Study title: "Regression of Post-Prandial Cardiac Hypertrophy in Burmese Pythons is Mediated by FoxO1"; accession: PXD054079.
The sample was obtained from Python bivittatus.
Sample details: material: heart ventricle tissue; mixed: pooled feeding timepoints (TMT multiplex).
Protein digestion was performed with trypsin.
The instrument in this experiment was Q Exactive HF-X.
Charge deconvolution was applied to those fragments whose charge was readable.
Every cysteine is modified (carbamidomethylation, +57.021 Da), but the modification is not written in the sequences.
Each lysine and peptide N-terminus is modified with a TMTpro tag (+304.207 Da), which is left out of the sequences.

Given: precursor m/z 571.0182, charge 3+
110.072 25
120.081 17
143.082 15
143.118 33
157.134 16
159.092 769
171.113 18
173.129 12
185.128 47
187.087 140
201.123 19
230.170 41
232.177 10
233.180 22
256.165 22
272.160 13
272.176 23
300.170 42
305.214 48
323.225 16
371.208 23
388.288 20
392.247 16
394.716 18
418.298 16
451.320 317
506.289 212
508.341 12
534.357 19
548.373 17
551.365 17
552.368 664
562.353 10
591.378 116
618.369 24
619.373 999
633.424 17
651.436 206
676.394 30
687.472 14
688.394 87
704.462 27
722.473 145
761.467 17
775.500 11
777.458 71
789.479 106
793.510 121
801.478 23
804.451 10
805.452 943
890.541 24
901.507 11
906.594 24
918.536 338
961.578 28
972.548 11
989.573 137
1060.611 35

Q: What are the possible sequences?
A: SNIWLAAVTK
Estimated confidence: 99%

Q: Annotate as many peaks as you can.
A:
143.082 int(AA)
143.118 int(AV-CO)
157.134 int(LA-CO)
159.092 immonium W
171.113 int(AV)
173.129 int(VT-CO)
185.128 int(LA)
201.123 int(VT)
256.165 int(LAA)
272.160 int(AVT)
272.176 int(IW-CO)
300.170 int(IW)
305.214 cleaved tag
371.208 int(WLA)
392.247 b1
451.320 y1
506.289 b2
534.357 y2-H2O
552.368 y2
591.378 a3
619.373 b3
633.424 y3-H2O
651.436 y3
704.462 y4-H2O
722.473 y4
775.500 y5-H2O
777.458 a4
793.510 y5
805.452 b4
890.541 a5
901.507 b5-NH3
906.594 y6
918.536 b5
961.578 a6
972.548 b6-NH3
989.573 b6
1060.611 b7

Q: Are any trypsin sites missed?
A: None present.